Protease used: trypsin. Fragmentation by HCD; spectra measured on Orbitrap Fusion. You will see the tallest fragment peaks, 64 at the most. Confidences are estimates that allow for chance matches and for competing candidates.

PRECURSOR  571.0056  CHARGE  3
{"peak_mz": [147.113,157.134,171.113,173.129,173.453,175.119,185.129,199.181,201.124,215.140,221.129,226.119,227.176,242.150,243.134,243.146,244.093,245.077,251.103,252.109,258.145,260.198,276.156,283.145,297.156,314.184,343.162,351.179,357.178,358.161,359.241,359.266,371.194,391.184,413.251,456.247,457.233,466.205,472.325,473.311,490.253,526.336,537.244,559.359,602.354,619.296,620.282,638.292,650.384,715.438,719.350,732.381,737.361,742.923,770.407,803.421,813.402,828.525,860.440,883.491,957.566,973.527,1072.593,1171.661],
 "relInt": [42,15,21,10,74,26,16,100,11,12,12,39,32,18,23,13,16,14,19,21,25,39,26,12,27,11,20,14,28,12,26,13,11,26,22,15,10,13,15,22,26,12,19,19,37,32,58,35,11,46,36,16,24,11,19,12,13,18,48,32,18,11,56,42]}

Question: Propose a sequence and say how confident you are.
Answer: ILANKVDEIIENVLK (high, 99%)

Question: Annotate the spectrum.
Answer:
mz,ion
147.113,y1
199.181,a2
227.176,b2
260.198,y2
314.184,internal ANK
343.162,internal ENV
357.178,internal IEN
358.161,internal DEI
359.266,y3
413.251,internal ANKV
456.247,internal IENV
457.233,internal VDEI
473.311,y4
602.354,y5
650.384,y11^2
715.438,y6
742.923,y13^2
828.525,y7
883.491,b8
957.566,y8
1072.593,y9
1171.661,y10